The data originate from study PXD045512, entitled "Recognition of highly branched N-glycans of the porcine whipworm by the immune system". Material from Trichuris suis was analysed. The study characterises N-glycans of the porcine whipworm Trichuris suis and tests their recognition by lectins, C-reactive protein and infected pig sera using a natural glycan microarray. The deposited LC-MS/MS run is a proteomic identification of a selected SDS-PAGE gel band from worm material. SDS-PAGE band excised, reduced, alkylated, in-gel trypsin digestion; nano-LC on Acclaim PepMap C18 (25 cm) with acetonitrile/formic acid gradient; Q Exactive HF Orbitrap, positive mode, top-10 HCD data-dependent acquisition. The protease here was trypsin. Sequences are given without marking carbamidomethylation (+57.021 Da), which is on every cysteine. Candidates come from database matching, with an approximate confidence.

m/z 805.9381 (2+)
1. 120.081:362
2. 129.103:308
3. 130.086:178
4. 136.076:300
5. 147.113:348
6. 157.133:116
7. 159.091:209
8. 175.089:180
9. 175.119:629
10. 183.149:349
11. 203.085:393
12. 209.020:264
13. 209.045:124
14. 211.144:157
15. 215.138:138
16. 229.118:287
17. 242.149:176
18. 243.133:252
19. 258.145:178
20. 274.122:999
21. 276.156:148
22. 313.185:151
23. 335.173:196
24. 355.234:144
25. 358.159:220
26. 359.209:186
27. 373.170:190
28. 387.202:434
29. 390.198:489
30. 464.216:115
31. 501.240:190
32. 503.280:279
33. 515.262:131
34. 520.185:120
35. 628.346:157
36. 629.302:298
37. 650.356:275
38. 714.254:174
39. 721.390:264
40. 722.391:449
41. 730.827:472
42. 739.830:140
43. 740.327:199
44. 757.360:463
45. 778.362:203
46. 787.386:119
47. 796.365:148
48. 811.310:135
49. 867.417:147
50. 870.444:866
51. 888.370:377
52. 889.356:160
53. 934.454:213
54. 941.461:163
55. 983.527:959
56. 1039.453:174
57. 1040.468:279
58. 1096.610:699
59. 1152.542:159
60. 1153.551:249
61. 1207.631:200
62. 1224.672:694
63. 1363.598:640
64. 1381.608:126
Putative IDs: {"MAAIQLLLQQNPDR": "99%"}
Cleavages seen: 11 of 13
Fragment assignments: 274.122 [b3]; 983.527 [y8]; 870.444 [y7]; 1096.610 [y9]; 1224.672 [b11]; 175.119 [y1]; 757.360 [y6]; 387.202 [b4]; 203.085 [b2]; 629.302 [y5]; 740.327 [y6-NH3]; 501.240 [y4]; 359.209 [a4]; 175.089 [a2]; 242.149 [internal-IQ]; 628.346 [b6]; 313.185 [internal-AIQ]; 355.234 [internal-IQL]; 515.262 [b5]